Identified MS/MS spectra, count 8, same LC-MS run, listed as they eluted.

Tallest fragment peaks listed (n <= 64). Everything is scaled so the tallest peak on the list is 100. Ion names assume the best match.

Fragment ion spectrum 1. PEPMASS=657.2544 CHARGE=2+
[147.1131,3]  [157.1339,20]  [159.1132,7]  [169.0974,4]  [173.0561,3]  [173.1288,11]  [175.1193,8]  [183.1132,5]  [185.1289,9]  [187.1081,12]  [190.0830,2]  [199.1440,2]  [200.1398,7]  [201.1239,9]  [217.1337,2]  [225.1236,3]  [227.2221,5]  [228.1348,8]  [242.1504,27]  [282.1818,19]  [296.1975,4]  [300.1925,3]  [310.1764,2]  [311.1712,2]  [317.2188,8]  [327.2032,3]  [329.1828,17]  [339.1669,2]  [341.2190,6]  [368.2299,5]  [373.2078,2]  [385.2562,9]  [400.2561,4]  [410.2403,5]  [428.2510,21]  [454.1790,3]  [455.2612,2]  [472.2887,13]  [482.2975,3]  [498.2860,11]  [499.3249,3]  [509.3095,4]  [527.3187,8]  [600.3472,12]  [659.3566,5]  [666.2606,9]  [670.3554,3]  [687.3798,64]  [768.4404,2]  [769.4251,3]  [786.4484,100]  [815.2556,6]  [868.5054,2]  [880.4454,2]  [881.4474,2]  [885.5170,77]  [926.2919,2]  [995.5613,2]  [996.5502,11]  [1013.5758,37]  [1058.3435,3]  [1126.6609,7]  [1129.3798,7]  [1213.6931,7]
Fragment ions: y1 (147.1131), y4 (454.1790), y6 (666.2606), y7 (815.2556), y9 (1058.3435), y10 (1129.3798), b2 (185.1289), y8-NH3 (926.2919), a2 (157.1339)
Suggested sequence: AIADQC[+45.9877]PDSAC[+45.9877]K
Confidence in the match: 90%
Next best: -
Taxon: Danio rerio
Looks chimeric with: VSLQVVSQSPIR (2+, m/z 656.88): y1 (175.1193), b2 (187.1081), b3 (300.1925), y3 (385.2562), b4 (428.2510), y4 (472.2887), b5 (527.3187), y5 (600.3472), y6 (687.3798), y7 (786.4484), y8 (885.5170), y9 (1013.5758), y10 (1126.6609), y11 (1213.6931)

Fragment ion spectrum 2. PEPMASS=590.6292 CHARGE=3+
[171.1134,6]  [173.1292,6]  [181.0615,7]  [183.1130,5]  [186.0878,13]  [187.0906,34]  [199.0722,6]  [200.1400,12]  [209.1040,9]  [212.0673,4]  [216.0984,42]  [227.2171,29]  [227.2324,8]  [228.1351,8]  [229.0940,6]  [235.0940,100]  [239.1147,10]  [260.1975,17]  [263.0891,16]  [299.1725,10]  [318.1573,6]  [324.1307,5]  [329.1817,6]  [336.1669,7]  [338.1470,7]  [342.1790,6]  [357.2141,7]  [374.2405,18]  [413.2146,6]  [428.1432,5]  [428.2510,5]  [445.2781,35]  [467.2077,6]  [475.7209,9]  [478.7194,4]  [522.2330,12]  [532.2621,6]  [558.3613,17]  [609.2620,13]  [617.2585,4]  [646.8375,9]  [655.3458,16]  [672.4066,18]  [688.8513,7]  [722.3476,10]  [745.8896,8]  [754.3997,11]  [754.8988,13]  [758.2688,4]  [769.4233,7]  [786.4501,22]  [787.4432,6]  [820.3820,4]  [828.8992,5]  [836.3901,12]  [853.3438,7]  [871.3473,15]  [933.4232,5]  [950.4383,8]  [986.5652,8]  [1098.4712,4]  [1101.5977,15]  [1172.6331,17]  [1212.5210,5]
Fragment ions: y2 (260.1975), y3 (374.2405), y4 (445.2781), y5 (558.3613), y6 (672.4066), y7 (786.4501), y9 (986.5652), y10 (1101.5977), y11 (1172.6331), y12^2 (655.3458), y14^2 (754.3997), y15^2 (828.8992), b2 (263.0891), b8 (871.3473), b10 (1098.4712), b11 (1212.5210), y3-NH3 (357.2141), y4-NH3 (428.2510), y7-NH3 (769.4233), y12-NH3^2 (646.8375), y14-NH3^2 (745.8896), y15-NH3^2 (820.3820), b8-H2O (853.3438), a2 (235.0940), int. AN (186.0878), int. LN-CO (200.1400), int. HA (209.1040), int. LN (228.1351), int. NN (229.0940), int. TH (239.1147), int. NLA (299.1725), int. PTH-H2O (318.1573), int. HAD (324.1307), int. PTH (336.1669), int. LNN (342.1790), int. NNLA (413.2146), int. PTHAD (522.2330), int. PTHADS (609.2620), y14^2 13C (754.8988)
Suggested sequence: LC[+45.9877]PTHADSLNNLANIK
Confidence in the match: 90%
Next best: -

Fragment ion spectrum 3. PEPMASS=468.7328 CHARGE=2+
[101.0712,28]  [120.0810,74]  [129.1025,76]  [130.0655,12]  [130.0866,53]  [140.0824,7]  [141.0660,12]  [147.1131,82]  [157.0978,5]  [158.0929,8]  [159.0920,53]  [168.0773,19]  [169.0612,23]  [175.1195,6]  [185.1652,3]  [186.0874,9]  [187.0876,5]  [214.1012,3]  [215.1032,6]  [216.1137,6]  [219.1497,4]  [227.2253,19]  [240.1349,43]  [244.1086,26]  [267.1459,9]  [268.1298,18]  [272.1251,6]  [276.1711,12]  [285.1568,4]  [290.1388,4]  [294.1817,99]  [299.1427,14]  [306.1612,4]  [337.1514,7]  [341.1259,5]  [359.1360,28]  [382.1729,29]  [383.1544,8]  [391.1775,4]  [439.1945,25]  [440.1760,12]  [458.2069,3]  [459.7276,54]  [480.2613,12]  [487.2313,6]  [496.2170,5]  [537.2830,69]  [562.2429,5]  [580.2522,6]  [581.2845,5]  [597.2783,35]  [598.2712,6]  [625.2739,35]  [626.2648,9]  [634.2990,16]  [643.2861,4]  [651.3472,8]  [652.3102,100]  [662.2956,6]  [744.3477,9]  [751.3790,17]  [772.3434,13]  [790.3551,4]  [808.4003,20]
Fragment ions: y1 (147.1131), y2 (294.1817), y3 (480.2613), y4 (537.2830), y5 (652.3102), y6 (751.3790), y7 (808.4003), b2 (186.0874), b3 (285.1568), b6 (643.2861), b7 (790.3551), y1-H2O (129.1025), y1-NH3 (130.0866), y2-H2O (276.1711), y5-H2O (634.2990), b2-H2O (168.0773), b2-NH3 (169.0612), b3-H2O (267.1459), b3-NH3 (268.1298), b4-H2O (382.1729), b4-NH3 (383.1544), b5-H2O (439.1945), b5-NH3 (440.1760), b6-H2O (625.2739), b7-H2O (772.3434), a1 (101.0712), a2 (158.0929), p-H2O^2 (459.7276), int. GV (157.0978), int. VD (215.1032), int. GW-CO (216.1137), int. GW (244.1086), int. GVD (272.1251), int. DGW (359.1360), int. GWF (391.1775), int. VDGW (458.2069), imm(F) (120.0810), imm(W) (159.0920)
Suggested sequence: QGVDGWFK
Confidence in the match: 99%
Next best: -
Modifications: none | Error: +1.0 ppm | Share of listed intensity explained: 81% | Taxon: Danio rerio

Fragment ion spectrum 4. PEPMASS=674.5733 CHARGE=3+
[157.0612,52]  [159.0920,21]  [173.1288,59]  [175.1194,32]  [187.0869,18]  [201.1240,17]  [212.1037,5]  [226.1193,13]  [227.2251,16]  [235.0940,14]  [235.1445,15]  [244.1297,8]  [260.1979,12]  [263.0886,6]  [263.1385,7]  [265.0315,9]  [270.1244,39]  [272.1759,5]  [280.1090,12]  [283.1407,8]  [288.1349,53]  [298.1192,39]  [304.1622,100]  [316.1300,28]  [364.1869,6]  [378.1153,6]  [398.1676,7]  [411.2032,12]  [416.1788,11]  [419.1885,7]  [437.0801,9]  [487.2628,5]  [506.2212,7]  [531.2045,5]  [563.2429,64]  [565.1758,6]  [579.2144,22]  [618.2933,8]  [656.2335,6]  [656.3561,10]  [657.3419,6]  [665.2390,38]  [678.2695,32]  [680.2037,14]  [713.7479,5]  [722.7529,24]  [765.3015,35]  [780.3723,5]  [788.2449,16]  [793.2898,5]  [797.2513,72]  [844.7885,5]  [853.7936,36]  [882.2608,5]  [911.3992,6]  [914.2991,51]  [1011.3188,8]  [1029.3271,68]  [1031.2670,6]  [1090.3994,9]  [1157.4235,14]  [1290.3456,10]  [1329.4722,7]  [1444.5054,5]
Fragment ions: y1 (175.1194), y2 (304.1622), y3 (419.1885), y4 (506.2212), y5 (563.2429), y6 (678.2695), y7 (765.3015), y8 (914.2991), y9 (1029.3271), y10 (1157.4235), y10^2 (579.2144), y12 (1329.4722), y12^2 (665.2390), y13 (1444.5054), y13^2 (722.7529), y14^2 (797.2513), y15^2 (853.7936), b2 (316.1300), y9-H2O (1011.3188), y12-H2O^2 (656.2335), y13-H2O^2 (713.7479), y14-H2O^2 (788.2449), y15-H2O^2 (844.7885), b2-H2O (298.1192), b3-H2O (411.2032), b9-H2O (1090.3994), a2 (288.1349), int. LC[+45.9877]-CO (235.0940), int. DK (244.1297), int. LC[+45.9877] (263.0886), int. C[+45.9877]D (265.0315), int. LC[+45.9877]D (378.1153), int. DGDK (416.1788), int. C[+45.9877]DGD (437.0801), imm(W) (159.0920)
Suggested sequence: EWLC[+45.9877]DGDKDC[+45.9877]SDGSDER
Confidence in the match: 90%
Next best: -
Taxon: Danio rerio

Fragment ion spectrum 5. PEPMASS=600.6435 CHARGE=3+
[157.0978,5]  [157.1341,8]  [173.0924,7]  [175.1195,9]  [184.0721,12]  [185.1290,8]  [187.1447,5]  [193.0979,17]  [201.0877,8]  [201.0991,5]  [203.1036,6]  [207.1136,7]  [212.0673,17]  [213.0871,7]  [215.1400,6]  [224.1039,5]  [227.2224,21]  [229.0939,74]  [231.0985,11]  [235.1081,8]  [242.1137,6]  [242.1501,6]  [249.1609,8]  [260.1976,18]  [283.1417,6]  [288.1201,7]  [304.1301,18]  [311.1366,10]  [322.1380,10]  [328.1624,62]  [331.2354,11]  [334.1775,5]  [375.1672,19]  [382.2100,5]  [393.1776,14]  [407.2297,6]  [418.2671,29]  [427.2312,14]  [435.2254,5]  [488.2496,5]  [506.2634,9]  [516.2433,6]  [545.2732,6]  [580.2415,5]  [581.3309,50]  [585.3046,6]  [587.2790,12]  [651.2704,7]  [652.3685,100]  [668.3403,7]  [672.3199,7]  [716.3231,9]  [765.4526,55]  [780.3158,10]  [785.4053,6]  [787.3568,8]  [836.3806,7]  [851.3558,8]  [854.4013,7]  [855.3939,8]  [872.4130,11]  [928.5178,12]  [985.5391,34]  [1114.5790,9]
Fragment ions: y2 (260.1976), y3 (331.2354), y4 (418.2671), y5 (581.3309), y6 (652.3685), y7 (765.4526), y8 (928.5178), y9 (985.5391), y10 (1114.5790), b2 (229.0939), b3 (328.1624), b4 (427.2312), b6 (585.3046), b9 (872.4130), b2-NH3 (212.0673), b3-NH3 (311.1366), b7-H2O (668.3403), b9-H2O (854.4013), b9-NH3 (855.3939), a2 (201.0991), int. VG (157.0978), int. LA-CO (157.1341), int. LA (185.1290), int. TT (203.1036), int. AY-CO (207.1136), int. TE-H2O (213.0871), int. TE (231.0985), int. AY (235.1081), int. TEG (288.1201), int. AYS-H2O (304.1301), int. AYS (322.1380), int. GYL (334.1775), int. AYSA (393.1776), int. LAYS (435.2254)
Suggested sequence: NNVVGTTEGYLAYSAIK
Confidence in the match: 99%
Next best: -
Modifications: none | Error: -0.8 ppm | Share of listed intensity explained: 72% | Taxon: Danio rerio

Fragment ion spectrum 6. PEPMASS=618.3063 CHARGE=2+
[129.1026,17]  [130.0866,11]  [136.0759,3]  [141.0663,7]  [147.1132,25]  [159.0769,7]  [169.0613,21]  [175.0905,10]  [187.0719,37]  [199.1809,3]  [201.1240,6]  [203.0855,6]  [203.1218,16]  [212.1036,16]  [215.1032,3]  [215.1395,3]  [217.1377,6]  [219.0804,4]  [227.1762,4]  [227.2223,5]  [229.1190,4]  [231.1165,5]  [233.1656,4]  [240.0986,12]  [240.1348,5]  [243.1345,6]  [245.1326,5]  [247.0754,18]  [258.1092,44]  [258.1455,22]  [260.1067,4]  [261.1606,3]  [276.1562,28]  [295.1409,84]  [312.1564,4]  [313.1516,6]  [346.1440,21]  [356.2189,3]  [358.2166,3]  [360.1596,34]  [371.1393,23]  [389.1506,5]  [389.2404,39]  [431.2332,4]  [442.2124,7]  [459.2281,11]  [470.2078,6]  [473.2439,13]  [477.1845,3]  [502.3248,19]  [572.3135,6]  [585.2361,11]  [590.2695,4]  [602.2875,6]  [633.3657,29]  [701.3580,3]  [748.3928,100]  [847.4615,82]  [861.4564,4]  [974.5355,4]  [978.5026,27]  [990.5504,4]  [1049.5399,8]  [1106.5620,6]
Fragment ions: y1 (147.1132), y2 (276.1562), y3 (389.2404), y4 (502.3248), y5 (633.3657), y6 (748.3928), y7 (847.4615), y8 (978.5026), y9 (1049.5399), y10 (1106.5620), b2 (187.0719), b3 (258.1092), b4 (389.1506), y1-H2O (129.1026), y1-NH3 (130.0866), y2-H2O (258.1455), b2-H2O (169.0613), b3-H2O (240.0986), b4-H2O (371.1393), b5-H2O (470.2078), b6-H2O (585.2361), a2 (159.0769), int. AM-CO (175.0905), int. LL-CO (199.1809), int. AM (203.0855), int. MV-CO (203.1218), int. VD (215.1032), int. LE-CO (215.1395), int. ML-CO (217.1377), int. DM-CO (219.0804), int. LL (227.1762), int. MV (231.1165), int. LE (243.1345), int. ML (245.1326), int. DM (247.0754), int. GAM (260.1067), int. MVD (346.1440), int. LLE (356.2189), int. MLL (358.2166), int. DML (360.1596), int. VDML (459.2281), int. DMLL (473.2439), int. MVDM (477.1845)
Suggested sequence: EGAMVDMLLEK
Confidence in the match: 99%
Next best: -
Modifications: none | Error: +3.5 ppm | Share of listed intensity explained: 80%

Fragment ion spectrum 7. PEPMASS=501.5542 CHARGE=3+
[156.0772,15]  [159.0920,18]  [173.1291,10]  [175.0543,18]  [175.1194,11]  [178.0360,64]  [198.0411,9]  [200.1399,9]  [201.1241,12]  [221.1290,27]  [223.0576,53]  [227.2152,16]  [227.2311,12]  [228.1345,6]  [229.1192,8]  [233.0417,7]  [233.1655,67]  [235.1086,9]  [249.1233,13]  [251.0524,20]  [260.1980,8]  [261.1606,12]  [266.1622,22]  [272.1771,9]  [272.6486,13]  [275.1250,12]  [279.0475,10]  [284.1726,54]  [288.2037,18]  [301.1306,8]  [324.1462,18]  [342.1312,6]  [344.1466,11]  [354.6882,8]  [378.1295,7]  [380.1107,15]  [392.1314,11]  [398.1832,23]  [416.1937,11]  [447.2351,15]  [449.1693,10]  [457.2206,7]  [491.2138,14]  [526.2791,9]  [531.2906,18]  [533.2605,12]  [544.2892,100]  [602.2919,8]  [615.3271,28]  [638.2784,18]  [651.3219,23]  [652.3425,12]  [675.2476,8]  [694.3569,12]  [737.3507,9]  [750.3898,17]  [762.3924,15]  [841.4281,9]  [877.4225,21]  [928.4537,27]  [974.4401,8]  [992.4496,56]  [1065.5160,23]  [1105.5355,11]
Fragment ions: y2 (284.1726), y3 (447.2351), y4 (544.2892), y4^2 (272.6486), y5 (615.3271), y6 (762.3924), y7 (877.4225), y8 (992.4496), y9 (1105.5355), b2 (251.0524), y2-H2O (266.1622), y4-H2O (526.2791), y8-H2O (974.4401), b2-H2O (233.0417), b3-H2O (380.1107), a2 (223.0576), int. IDD (344.1466), int. DDF (378.1295), int. PYH (398.1832), int. DDFA (449.1693), int. FIDD (491.2138)
Suggested sequence: C[+45.9877]TFIDDFAPYHK
Confidence in the match: 90%
Next best: -
Taxon: Danio rerio

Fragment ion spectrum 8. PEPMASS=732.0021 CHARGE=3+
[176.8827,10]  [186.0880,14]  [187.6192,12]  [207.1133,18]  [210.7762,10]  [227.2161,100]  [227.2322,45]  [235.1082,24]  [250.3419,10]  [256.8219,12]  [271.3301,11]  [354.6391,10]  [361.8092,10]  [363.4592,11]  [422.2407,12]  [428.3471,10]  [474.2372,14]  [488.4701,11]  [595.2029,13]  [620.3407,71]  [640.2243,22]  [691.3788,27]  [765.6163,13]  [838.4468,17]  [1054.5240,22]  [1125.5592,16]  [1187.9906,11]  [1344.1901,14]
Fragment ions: y3 (422.2407), y5 (620.3407), y6 (691.3788), y7 (838.4468), y9 (1054.5240), y10 (1125.5592), b2 (235.1082), b6 (640.2243), a2 (207.1133), int. NA (186.0880), int. PTFQ (474.2372)
Suggested sequence: YAAC[+45.9877]NAIGQMATDFAPTFQK
Confidence in the match: 90%
Next best: -
Taxon: Danio rerio

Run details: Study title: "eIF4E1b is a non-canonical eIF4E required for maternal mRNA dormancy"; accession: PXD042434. This sample is of Danio rerio origin. The study asks how the germline-specific cap-binding protein eIF4E1b stores and represses maternal mRNAs in zebrafish. Interaction partners were identified by anti-GFP immunoprecipitation with mass spectrometry from oocytes and embryos expressing GFP-tagged eIF4E1b or eIF4E1c, with wild-type lysates as bead controls. TMT proteomics of embryo stages and proteomics of mutant gonads were also performed. Protease for the digest: trypsin. Fragmentation: HCD.